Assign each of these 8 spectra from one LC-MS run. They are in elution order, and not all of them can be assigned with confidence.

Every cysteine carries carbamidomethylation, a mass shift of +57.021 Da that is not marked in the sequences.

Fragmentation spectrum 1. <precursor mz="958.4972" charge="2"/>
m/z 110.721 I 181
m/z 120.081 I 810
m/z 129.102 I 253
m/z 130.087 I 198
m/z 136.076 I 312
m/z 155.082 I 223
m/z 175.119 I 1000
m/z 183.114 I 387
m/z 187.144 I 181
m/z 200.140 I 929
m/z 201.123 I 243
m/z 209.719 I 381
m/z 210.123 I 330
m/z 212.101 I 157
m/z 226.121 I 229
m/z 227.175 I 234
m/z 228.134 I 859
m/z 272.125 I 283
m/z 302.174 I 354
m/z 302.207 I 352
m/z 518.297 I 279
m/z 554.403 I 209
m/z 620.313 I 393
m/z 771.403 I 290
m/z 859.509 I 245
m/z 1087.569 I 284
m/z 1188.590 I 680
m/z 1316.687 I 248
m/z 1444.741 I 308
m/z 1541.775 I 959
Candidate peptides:
* QVFPGAQTNDQLVETIR (confidence 0.90)
Ions assigned:
m/z 110.721 I 181 none
m/z 120.081 I 810 imm F
m/z 129.102 I 253 none
m/z 130.087 I 198 none
m/z 136.076 I 312 none
m/z 155.082 I 223 int PG
m/z 175.119 I 1000 y1
m/z 183.114 I 387 none
m/z 187.144 I 181 none
m/z 200.140 I 929 a2
m/z 201.123 I 243 none
m/z 209.719 I 381 none
m/z 210.123 I 330 b2-H2O
m/z 212.101 I 157 none
m/z 226.121 I 229 int PGA
m/z 227.175 I 234 none
m/z 228.134 I 859 b2
m/z 272.125 I 283 none
m/z 302.174 I 354 none
m/z 302.207 I 352 none
m/z 518.297 I 279 y4
m/z 554.403 I 209 none
m/z 620.313 I 393 none
m/z 771.403 I 290 y14 2+
m/z 859.509 I 245 none
m/z 1087.569 I 284 y9
m/z 1188.590 I 680 none
m/z 1316.687 I 248 y11
m/z 1444.741 I 308 y13
m/z 1541.775 I 959 y14

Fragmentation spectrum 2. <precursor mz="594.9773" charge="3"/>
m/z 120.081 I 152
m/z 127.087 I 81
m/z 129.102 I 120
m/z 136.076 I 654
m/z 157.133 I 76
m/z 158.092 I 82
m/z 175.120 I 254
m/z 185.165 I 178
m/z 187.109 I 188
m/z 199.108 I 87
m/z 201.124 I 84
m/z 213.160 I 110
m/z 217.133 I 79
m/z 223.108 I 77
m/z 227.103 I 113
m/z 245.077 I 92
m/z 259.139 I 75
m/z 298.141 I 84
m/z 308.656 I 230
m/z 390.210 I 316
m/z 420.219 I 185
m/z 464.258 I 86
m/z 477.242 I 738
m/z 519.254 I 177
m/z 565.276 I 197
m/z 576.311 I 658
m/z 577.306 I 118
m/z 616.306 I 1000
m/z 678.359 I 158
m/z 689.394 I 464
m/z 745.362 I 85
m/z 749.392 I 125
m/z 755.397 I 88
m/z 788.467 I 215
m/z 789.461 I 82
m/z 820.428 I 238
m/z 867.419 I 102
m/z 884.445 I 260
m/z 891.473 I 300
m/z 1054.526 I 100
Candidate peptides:
* DVAAAHIAAAYLPEASGR (confidence 0.99)
Ions assigned:
m/z 120.081 I 152 none
m/z 127.087 I 81 none
m/z 129.102 I 120 none
m/z 136.076 I 654 imm Y
m/z 157.133 I 76 none
m/z 158.092 I 82 y1-NH3
m/z 175.120 I 254 y1
m/z 185.165 I 178 none
m/z 187.109 I 188 a2
m/z 199.108 I 87 int PE-CO
m/z 201.124 I 84 none
m/z 213.160 I 110 none
m/z 217.133 I 79 none
m/z 223.108 I 77 none
m/z 227.103 I 113 int PE
m/z 245.077 I 92 none
m/z 259.139 I 75 none
m/z 298.141 I 84 int PEA
m/z 308.656 I 230 y6 2+
m/z 390.210 I 316 y4
m/z 420.219 I 185 none
m/z 464.258 I 86 none
m/z 477.242 I 738 none
m/z 519.254 I 177 y5
m/z 565.276 I 197 b6
m/z 576.311 I 658 none
m/z 577.306 I 118 none
m/z 616.306 I 1000 y6
m/z 678.359 I 158 b7
m/z 689.394 I 464 none
m/z 745.362 I 85 none
m/z 749.392 I 125 b8
m/z 755.397 I 88 none
m/z 788.467 I 215 none
m/z 789.461 I 82 none
m/z 820.428 I 238 b9
m/z 867.419 I 102 none
m/z 884.445 I 260 none
m/z 891.473 I 300 b10
m/z 1054.526 I 100 b11

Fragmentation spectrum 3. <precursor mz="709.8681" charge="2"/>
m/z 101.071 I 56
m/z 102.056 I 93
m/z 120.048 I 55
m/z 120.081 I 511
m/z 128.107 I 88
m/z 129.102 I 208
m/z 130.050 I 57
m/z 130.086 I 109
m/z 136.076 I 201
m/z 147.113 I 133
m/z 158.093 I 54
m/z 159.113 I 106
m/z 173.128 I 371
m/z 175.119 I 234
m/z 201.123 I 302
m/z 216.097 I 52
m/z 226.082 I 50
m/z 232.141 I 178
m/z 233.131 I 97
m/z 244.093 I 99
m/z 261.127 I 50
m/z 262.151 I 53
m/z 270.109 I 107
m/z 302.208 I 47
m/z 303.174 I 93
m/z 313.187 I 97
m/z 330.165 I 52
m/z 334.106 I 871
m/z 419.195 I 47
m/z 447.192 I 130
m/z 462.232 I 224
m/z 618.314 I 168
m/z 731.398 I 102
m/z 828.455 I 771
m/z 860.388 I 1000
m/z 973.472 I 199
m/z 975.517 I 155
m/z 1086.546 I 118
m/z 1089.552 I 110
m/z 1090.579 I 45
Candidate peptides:
* SLENFPIGGIESR (confidence 0.99)
Ions assigned:
m/z 101.071 I 56 none
m/z 102.056 I 93 imm E
m/z 120.048 I 55 none
m/z 120.081 I 511 imm F
m/z 128.107 I 88 none
m/z 129.102 I 208 none
m/z 130.050 I 57 none
m/z 130.086 I 109 none
m/z 136.076 I 201 none
m/z 147.113 I 133 none
m/z 158.093 I 54 y1-NH3
m/z 159.113 I 106 none
m/z 173.128 I 371 a2
m/z 175.119 I 234 y1
m/z 201.123 I 302 b2
m/z 216.097 I 52 none
m/z 226.082 I 50 none
m/z 232.141 I 178 none
m/z 233.131 I 97 none
m/z 244.093 I 99 none
m/z 261.127 I 50 none
m/z 262.151 I 53 y2
m/z 270.109 I 107 none
m/z 302.208 I 47 none
m/z 303.174 I 93 none
m/z 313.187 I 97 none
m/z 330.165 I 52 b3
m/z 334.106 I 871 none
m/z 419.195 I 47 none
m/z 447.192 I 130 none
m/z 462.232 I 224 none
m/z 618.314 I 168 y6
m/z 731.398 I 102 y7
m/z 828.455 I 771 y8
m/z 860.388 I 1000 none
m/z 973.472 I 199 none
m/z 975.517 I 155 y9
m/z 1086.546 I 118 none
m/z 1089.552 I 110 y10
m/z 1090.579 I 45 none

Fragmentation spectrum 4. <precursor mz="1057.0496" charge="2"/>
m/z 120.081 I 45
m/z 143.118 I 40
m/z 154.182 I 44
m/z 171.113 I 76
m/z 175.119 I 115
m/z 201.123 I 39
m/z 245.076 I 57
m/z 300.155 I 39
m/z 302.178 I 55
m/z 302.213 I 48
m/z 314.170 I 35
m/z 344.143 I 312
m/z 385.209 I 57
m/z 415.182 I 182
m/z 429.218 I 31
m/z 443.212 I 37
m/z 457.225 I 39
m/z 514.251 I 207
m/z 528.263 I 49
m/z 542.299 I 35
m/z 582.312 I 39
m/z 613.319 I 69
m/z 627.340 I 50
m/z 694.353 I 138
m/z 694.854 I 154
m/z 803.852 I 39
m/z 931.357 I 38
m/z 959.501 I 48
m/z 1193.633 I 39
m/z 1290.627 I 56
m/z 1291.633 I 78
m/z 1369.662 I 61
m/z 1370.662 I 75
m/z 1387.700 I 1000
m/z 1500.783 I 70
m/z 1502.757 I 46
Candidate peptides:
* AVVDEVLPPAYLSEQNNVR (confidence 0.90)
Ions assigned:
m/z 120.081 I 45 none
m/z 143.118 I 40 a2
m/z 154.182 I 44 none
m/z 171.113 I 76 b2
m/z 175.119 I 115 y1
m/z 201.123 I 39 int LS
m/z 245.076 I 57 int DE
m/z 300.155 I 39 none
m/z 302.178 I 55 none
m/z 302.213 I 48 none
m/z 314.170 I 35 int VVD
m/z 344.143 I 312 int VDE
m/z 385.209 I 57 b4
m/z 415.182 I 182 none
m/z 429.218 I 31 none
m/z 443.212 I 37 int VVDE
m/z 457.225 I 39 none
m/z 514.251 I 207 b5
m/z 528.263 I 49 none
m/z 542.299 I 35 int PPAYL
m/z 582.312 I 39 none
m/z 613.319 I 69 b6
m/z 627.340 I 50 none
m/z 694.353 I 138 y12 2+
m/z 694.854 I 154 y12 2+ isotope
m/z 803.852 I 39 none
m/z 931.357 I 38 none
m/z 959.501 I 48 none
m/z 1193.633 I 39 none
m/z 1290.627 I 56 none
m/z 1291.633 I 78 none
m/z 1369.662 I 61 none
m/z 1370.662 I 75 y12-NH3
m/z 1387.700 I 1000 y12
m/z 1500.783 I 70 y13
m/z 1502.757 I 46 none

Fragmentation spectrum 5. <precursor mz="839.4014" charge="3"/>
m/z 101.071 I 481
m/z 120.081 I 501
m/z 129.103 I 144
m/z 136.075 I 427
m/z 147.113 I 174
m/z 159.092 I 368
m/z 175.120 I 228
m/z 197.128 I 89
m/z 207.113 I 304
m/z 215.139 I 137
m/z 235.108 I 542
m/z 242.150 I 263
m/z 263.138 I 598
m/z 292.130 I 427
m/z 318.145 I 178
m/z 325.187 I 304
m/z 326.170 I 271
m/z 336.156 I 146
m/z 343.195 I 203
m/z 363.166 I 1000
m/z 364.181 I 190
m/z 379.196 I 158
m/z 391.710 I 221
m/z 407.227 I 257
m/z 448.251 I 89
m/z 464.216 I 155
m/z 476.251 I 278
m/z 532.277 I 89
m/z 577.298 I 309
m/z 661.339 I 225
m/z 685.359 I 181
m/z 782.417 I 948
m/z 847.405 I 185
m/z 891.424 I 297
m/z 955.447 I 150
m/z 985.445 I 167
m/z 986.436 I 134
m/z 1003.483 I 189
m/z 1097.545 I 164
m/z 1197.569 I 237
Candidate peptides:
* AESEHGVQFFTSVSDLPPVQEGR (confidence 0.90)
Ions assigned:
m/z 101.071 I 481 imm Q
m/z 120.081 I 501 imm F
m/z 129.103 I 144 none
m/z 136.075 I 427 none
m/z 147.113 I 174 none
m/z 159.092 I 368 none
m/z 175.120 I 228 y1
m/z 197.128 I 89 none
m/z 207.113 I 304 none
m/z 215.139 I 137 none
m/z 235.108 I 542 none
m/z 242.150 I 263 none
m/z 263.138 I 598 none
m/z 292.130 I 427 none
m/z 318.145 I 178 int FTS-H2O
m/z 325.187 I 304 int PVQ
m/z 326.170 I 271 int DLP
m/z 336.156 I 146 int FTS
m/z 343.195 I 203 none
m/z 363.166 I 1000 none
m/z 364.181 I 190 none
m/z 379.196 I 158 none
m/z 391.710 I 221 y7 2+
m/z 407.227 I 257 none
m/z 448.251 I 89 y8 2+
m/z 464.216 I 155 none
m/z 476.251 I 278 none
m/z 532.277 I 89 none
m/z 577.298 I 309 none
m/z 661.339 I 225 none
m/z 685.359 I 181 y6
m/z 782.417 I 948 y7
m/z 847.405 I 185 none
m/z 891.424 I 297 none
m/z 955.447 I 150 none
m/z 985.445 I 167 b9
m/z 986.436 I 134 none
m/z 1003.483 I 189 none
m/z 1097.545 I 164 y10
m/z 1197.569 I 237 none

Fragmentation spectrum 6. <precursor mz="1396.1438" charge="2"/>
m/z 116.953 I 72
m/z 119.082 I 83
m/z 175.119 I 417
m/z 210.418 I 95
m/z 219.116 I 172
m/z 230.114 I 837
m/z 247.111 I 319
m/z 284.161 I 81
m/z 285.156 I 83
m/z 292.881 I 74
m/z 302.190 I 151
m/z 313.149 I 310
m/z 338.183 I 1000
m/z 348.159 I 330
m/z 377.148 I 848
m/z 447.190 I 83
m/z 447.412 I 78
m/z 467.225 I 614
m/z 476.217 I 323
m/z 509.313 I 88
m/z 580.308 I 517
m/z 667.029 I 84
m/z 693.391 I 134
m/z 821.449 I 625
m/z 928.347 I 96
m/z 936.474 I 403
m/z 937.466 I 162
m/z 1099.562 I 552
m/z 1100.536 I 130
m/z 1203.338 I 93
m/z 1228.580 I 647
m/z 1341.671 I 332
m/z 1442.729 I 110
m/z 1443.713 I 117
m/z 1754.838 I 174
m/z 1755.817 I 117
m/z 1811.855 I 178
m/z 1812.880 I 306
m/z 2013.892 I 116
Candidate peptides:
* TQM(ox)VTSDNSGPTNTIEYDQLLEYR (confidence 0.99)
Ions assigned:
m/z 116.953 I 72 none
m/z 119.082 I 83 none
m/z 175.119 I 417 y1
m/z 210.418 I 95 none
m/z 219.116 I 172 int M(ox)V-CO
m/z 230.114 I 837 b2
m/z 247.111 I 319 int M(ox)V
m/z 284.161 I 81 none
m/z 285.156 I 83 none
m/z 292.881 I 74 none
m/z 302.190 I 151 none
m/z 313.149 I 310 b3-CH4SO
m/z 338.183 I 1000 y2
m/z 348.159 I 330 int M(ox)VT
m/z 377.148 I 848 b3
m/z 447.190 I 83 none
m/z 447.412 I 78 none
m/z 467.225 I 614 y3
m/z 476.217 I 323 b4
m/z 509.313 I 88 none
m/z 580.308 I 517 y4
m/z 667.029 I 84 none
m/z 693.391 I 134 y5
m/z 821.449 I 625 y6
m/z 928.347 I 96 none
m/z 936.474 I 403 y7
m/z 937.466 I 162 none
m/z 1099.562 I 552 y8
m/z 1100.536 I 130 none
m/z 1203.338 I 93 none
m/z 1228.580 I 647 y9
m/z 1341.671 I 332 y10
m/z 1442.729 I 110 y11
m/z 1443.713 I 117 none
m/z 1754.838 I 174 y14
m/z 1755.817 I 117 none
m/z 1811.855 I 178 y15
m/z 1812.880 I 306 none
m/z 2013.892 I 116 none

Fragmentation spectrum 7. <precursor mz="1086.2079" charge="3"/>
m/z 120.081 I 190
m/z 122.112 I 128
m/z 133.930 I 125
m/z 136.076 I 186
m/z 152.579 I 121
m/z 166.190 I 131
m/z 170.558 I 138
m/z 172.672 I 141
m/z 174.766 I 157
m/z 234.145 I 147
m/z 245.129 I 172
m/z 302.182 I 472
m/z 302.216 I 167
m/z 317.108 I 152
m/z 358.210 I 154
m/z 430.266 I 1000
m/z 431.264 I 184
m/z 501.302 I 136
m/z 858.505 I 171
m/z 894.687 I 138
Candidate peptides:
* GVLGSNM(ox)GLEDPTLLSNDFAYSTPFIAPVSK (confidence 0.60)
Ions assigned:
m/z 120.081 I 190 imm F
m/z 122.112 I 128 none
m/z 133.930 I 125 none
m/z 136.076 I 186 imm Y
m/z 152.579 I 121 none
m/z 166.190 I 131 none
m/z 170.558 I 138 none
m/z 172.672 I 141 none
m/z 174.766 I 157 none
m/z 234.145 I 147 y2
m/z 245.129 I 172 int PF
m/z 302.182 I 472 none
m/z 302.216 I 167 none
m/z 317.108 I 152 int SND
m/z 358.210 I 154 int PFI
m/z 430.266 I 1000 y4
m/z 431.264 I 184 none
m/z 501.302 I 136 y5
m/z 858.505 I 171 y8
m/z 894.687 I 138 none

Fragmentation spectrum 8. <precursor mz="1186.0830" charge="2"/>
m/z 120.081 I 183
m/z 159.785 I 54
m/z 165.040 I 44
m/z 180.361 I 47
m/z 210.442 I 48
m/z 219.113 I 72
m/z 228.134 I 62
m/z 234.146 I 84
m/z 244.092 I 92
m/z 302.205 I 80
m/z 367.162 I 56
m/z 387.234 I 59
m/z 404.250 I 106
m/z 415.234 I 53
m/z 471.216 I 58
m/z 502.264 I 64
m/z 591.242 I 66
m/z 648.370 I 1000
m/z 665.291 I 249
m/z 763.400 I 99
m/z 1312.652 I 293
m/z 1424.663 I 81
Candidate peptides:
* AFENEAGVIQPTGFFDPFGLSK (confidence 0.90)
Ions assigned:
m/z 120.081 I 183 imm F
m/z 159.785 I 54 none
m/z 165.040 I 44 none
m/z 180.361 I 47 none
m/z 210.442 I 48 none
m/z 219.113 I 72 b2
m/z 228.134 I 62 int AGV
m/z 234.146 I 84 y2
m/z 244.092 I 92 int EN
m/z 302.205 I 80 none
m/z 367.162 I 56 none
m/z 387.234 I 59 none
m/z 404.250 I 106 y4
m/z 415.234 I 53 int PFGL
m/z 471.216 I 58 none
m/z 502.264 I 64 int PFGLS
m/z 591.242 I 66 b5
m/z 648.370 I 1000 y6
m/z 665.291 I 249 int PTGFFD
m/z 763.400 I 99 y7
m/z 1312.652 I 293 y12
m/z 1424.663 I 81 none

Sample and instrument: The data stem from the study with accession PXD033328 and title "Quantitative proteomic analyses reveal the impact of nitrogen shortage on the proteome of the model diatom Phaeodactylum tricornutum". Sample: Phaeodactylum tricornutum. Experimental condition: strain: Pt1 CCMP2561; material: cells; time: 7 days. For digestion, trypsin was used. MS/MS on Q Exactive HF, fragmentation by HCD.